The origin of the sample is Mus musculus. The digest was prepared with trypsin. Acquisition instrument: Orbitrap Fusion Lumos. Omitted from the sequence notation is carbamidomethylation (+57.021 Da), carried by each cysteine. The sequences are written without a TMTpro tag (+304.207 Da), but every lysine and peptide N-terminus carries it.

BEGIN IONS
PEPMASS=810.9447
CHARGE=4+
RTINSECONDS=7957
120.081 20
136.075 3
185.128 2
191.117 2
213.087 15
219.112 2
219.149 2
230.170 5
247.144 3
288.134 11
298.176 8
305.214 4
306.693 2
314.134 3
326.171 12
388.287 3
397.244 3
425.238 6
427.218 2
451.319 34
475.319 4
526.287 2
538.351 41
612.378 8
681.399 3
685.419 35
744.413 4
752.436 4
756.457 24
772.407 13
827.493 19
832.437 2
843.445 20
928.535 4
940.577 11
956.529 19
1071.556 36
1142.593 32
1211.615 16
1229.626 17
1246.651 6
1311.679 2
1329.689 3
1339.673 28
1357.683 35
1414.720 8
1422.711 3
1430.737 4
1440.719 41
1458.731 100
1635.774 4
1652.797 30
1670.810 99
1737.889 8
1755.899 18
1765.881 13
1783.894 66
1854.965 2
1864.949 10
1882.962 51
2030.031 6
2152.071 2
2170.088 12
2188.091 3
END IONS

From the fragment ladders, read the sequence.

Converting the precursor at m/z 810.9447 (4+) to neutral mass gives 3239.750 Da.

y ions, from the C-terminus, starting at water plus a proton (19.018):
y1 451.319: +432.301 = K(+304.21)
y2 538.351: +87.032 = S
y3 685.419: +147.068 = F
y4 756.457: +71.038 = A
y5 827.493: +71.036 = A
y6 940.577: +113.084 = L/I
Subtracting the last y ion from MH+: 2300.18 = an open gap

b ladder as read from the N-terminus, with a proton (1.007) as the base:
b2 475.319: +474.312 = a gap that could be A + V, or G + L/I, after taking off the terminal +304.21
b3 612.378: +137.059 = H
b4 772.407: +160.029 = C(+57.02)
b5 843.445: +71.038 = A
b6 956.529: +113.084 = L/I
b7 1071.556: +115.027 = D
b8 1142.593: +71.037 = A
b9 1229.626: +87.033 = S
b10 1357.683: +128.057 = Q
b11 1458.731: +101.048 = T
b13 1670.810: +212.079 = a gap that could be D + P
b14 1783.894: +113.084 = L/I
b15 1882.962: +99.068 = V
b16 2030.031: +147.069 = F
b18 2188.091: +158.060 = a gap that could be A + S, or G + T

Across the two ladders, b 2188.091 to the complement of y 940.577: 113.10 = L/I

That gives [474.312 Da]HCALDASQT[212.079 Da]LVF[158.060 Da]LLAAFSK; these steps do not settle the rest. Mass does not tell L from I, so L stands for either.

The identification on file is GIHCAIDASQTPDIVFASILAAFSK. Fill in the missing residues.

474.312: [TMTpro]-GI, 474.313 by calculation
212.079: PD, 212.080 by calculation
158.060: AS, 158.069 by calculation
Total: 3239.751 Da calculated, 3239.750 Da from the precursor.

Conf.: confident
Peak assignments:
  1458.731 b11
  1670.810 b13
  1783.894 b14
  1882.962 b15
  1440.719 b11-H2O
  538.351 y2
  1071.556 b7
  685.419 y3
  1357.683 b10
  451.319 y1
  1142.593 b8
  1652.797 b13-H2O
  1339.673 b10-H2O
  756.457 y4
  843.445 b5
  120.081 immonium F
  956.529 b6
  827.493 y5
  1755.899 a14
  1229.626 b9
  1211.615 b9-H2O
  213.087 int PD
  1765.881 b14-H2O
  772.407 b4
  2170.088 b18-H2O
  326.171 int PDI
  940.577 y6
  1864.949 b15-H2O
  612.378 b3
  2030.031 b16
  425.238 int PDIV
  305.214 intact tag
  475.319 b2
  1430.737 a11
  744.413 a4
  928.535 a6
  314.134 int TPD
  2188.091 b18
  247.144 int VF
  1329.689 a10
  219.149 int VF-CO
  1854.965 a15
  219.112 int FA
  191.117 int FA-CO
  185.128 int AI
  427.218 int TPDI
  306.693 b3++